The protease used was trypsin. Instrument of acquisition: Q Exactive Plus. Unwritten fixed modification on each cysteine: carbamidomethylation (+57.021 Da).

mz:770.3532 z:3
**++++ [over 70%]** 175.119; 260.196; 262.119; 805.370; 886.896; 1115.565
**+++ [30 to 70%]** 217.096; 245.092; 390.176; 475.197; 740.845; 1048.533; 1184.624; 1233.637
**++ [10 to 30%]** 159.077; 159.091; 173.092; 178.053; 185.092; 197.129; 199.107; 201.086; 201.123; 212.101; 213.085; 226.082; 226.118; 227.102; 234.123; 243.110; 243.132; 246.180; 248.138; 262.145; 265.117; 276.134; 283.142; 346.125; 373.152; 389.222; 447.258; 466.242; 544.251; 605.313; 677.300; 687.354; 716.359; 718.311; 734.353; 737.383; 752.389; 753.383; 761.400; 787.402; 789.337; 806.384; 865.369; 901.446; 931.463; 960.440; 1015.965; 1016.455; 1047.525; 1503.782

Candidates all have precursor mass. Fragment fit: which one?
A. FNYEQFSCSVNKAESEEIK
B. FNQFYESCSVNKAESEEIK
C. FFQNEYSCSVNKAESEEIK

B = FNQFYESCSVNKAESEEIK. Matched fragment ions of the b and y series: 7 for A, 11 for B and 7 for C.

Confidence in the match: 99%
Ion assignments:
| m/z | ion |
|---|---|
| 234.123 | a2 |
| 245.092 | b2-NH3 |
| 260.196 | y2 |
| 262.119 | b2 |
| 346.125 | int ESE |
| 373.152 | b3-NH3 |
| 390.176 | b3 |
| 605.313 | y5 |
| 734.353 | y6 |
| 740.845 | y13++ |
| 805.370 | y14++ |
| 886.896 | y15++ |
| 960.440 | y16++ |
| 1015.965 | y17-NH3++ |
| 1047.525 | y9 |
| 1233.637 | y11 |